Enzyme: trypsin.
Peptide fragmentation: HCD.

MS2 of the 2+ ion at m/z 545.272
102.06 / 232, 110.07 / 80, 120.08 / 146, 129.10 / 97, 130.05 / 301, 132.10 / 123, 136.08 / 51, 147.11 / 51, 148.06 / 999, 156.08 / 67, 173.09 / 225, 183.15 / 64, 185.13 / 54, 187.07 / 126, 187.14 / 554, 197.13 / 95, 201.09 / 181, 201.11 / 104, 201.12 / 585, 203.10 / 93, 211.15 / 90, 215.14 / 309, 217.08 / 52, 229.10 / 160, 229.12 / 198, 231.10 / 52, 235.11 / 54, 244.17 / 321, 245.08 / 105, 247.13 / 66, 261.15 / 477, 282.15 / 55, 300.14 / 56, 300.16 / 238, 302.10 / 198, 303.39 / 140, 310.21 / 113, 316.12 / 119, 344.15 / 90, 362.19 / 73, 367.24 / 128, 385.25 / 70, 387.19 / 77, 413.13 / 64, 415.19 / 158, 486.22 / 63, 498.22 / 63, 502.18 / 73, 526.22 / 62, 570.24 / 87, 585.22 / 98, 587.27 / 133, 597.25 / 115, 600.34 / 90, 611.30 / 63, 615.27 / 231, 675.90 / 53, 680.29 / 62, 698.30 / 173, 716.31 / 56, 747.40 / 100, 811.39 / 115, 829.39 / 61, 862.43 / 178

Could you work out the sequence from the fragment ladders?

Precursor m/z = 545.272, charge = 2+, neutral mass = 1088.529 Da.

y series, reading in from the C-terminus, initial value water plus a proton (19.018):
y1 148.06: +129.04 = E
y2 261.15: +113.09 = L/I
y3 362.19: +101.04 = T
The gap from the last y ion to the whole peptide (MH+) is 727.35, which corresponds to residues left unassigned

Reading the b ions from the N-terminus, with a proton (1.007) as the start:
b2 201.09: +200.08 = a gap that could be A + E
b3 316.12: +115.03 = D
b(n) 502.18: +186.06 = a gap that could be W, or A + D, or E + G
b(n) 615.27: +113.09 = L/I
b(n) 829.39: +214.12 = a gap that could be L/I + T
Last b ion to MH+ minus water: 242.14 = a gap that could be E + L/I, or K + N

Between the cleavages of b 615.27 and y 362.19, by the precursor mass: 113.08 = L/I

What the steps support is [gap 200.08]D[gap 186.06]LLTLE; they leave the rest open. Any L could be I.

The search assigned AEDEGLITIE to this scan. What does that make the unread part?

AE accounts for the 200.08 gap (calc. 200.080).
EG accounts for the 186.06 gap (calc. 186.064).
The whole peptide comes to 1088.524 Da, against 1088.529 measured.

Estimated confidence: almost certain
Assigned peaks:
148.06 → y1
261.15 → y2
362.19 → y3
201.09 → b2
316.12 → b3
502.18 → b5
615.27 → b6
829.39 → b8
130.05 → y1-H2O
597.25 → b6-H2O
811.39 → b8-H2O
173.09 → a2
587.27 → a6
282.15 → int. EGL-H2O
300.16 → int. EGL
302.10 → int. DEG
385.25 → int. GLIT
415.19 → int. DEGL
102.06 → immonium E